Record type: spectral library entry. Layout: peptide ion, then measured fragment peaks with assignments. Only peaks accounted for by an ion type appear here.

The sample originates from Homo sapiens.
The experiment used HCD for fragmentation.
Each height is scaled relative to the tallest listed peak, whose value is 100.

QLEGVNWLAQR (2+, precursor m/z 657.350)
mass=101.071, height=23 a1
mass=102.055, height=24 immonium E
mass=157.133, height=25 int. LA-CO
mass=159.091, height=12 immonium W
mass=175.119, height=44 y1
mass=185.129, height=26 int. LA
mass=187.072, height=22 int. EG
mass=200.103, height=13 int. AQ
mass=214.155, height=65 a2
mass=224.139, height=27 b2-H2O
mass=225.123, height=24 b2-NH3
mass=242.150, height=23 b2
mass=303.178, height=18 y2
mass=353.182, height=15 b3-H2O
mass=354.164, height=19 b3-NH3
mass=371.191, height=8 b3
mass=374.214, height=40 y3
mass=410.202, height=8 b4-H2O
mass=411.186, height=23 b4-NH3
mass=487.298, height=31 y4
mass=648.346, height=90 parent-H2O²⁺
mass=673.379, height=36 y5
mass=770.395, height=14 y6-NH3
mass=787.419, height=100 y6
mass=943.511, height=60 y8
mass=1072.553, height=89 y9
How sure: 99%

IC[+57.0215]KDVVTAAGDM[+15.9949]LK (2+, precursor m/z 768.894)
mass=129.102, height=100 y1-H2O
mass=130.086, height=7 y1-NH3
mass=133.043, height=15 immonium C(cam)
mass=147.112, height=14 y1
mass=226.118, height=12 int. TAA-H2O
mass=244.130, height=15 int. TAA
mass=246.126, height=18 a2
mass=274.123, height=44 b2
mass=343.197, height=10 int. KDV
mass=343.233, height=14 y3-CH4SO
mass=402.216, height=8 b3
mass=404.158, height=26 int. C[+57.0215]KD
mass=407.230, height=30 y3
mass=503.226, height=15 int. C[+57.0215]KDV
mass=515.282, height=19 y5-CH4SO
mass=517.243, height=27 b4
mass=579.282, height=18 y5
mass=586.322, height=21 y6-CH4SO
mass=616.312, height=18 b5
mass=650.317, height=21 y6
mass=657.356, height=21 y7-CH4SO
mass=721.354, height=24 y7
mass=758.402, height=54 y8-CH4SO
mass=822.401, height=42 y8
mass=857.472, height=44 y9-CH4SO
mass=921.467, height=28 y9
mass=956.542, height=20 y10-CH4SO
mass=1020.537, height=15 y10
mass=1071.572, height=33 y11-CH4SO
mass=1135.566, height=21 y11
How sure: 99%